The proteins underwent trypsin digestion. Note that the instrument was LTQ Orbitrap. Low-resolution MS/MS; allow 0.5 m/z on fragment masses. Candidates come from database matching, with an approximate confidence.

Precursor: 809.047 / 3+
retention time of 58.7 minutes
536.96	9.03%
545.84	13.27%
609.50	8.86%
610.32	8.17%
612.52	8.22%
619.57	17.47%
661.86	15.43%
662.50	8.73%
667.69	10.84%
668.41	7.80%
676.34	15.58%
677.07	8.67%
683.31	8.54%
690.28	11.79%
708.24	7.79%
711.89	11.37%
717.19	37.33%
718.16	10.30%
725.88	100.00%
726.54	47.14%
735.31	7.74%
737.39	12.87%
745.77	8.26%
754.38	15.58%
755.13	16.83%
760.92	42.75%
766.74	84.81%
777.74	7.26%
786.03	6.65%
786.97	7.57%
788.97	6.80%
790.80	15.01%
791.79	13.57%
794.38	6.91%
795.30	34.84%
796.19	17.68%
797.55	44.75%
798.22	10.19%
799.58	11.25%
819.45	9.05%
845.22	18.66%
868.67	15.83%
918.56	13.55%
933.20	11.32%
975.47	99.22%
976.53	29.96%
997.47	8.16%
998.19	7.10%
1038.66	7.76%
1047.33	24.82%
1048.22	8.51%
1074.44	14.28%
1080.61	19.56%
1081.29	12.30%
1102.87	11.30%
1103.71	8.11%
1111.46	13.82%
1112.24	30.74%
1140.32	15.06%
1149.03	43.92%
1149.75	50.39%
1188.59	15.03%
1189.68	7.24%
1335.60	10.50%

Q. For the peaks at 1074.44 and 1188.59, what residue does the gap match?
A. A difference of 114.15 is observed; it matches asparagine (N), residue mass 114.04.

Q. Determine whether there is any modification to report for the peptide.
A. No modification to report.

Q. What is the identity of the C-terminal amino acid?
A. Lysine, i.e. K.

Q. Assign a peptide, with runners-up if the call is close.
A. KHNEIDHSEFNVGVEEEVEGK
Estimated confidence: 99%

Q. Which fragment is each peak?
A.
mz,ion
690.28,y(6)
819.45,y(7)
918.56,y(8)
975.47,y(9)
1074.44,y(10)
1188.59,y(11)
1335.60,y(12)
668.41,y(12)++
845.22,y(15)++
1080.61,y(19)++
1149.03,y(20)++
766.74,y(20)+++
737.39,b(6)
545.84,b(9)++
619.57,b(10)++
676.34,b(11)++
725.88,b(12)++
754.38,b(13)++
868.67,b(15)++
933.20,b(16)++
997.47,b(17)++
1047.33,b(18)++
1111.46,b(19)++
1140.32,b(20)++ or y(20)-H2O++
976.53,y(9) isotope
1189.68,y(11) isotope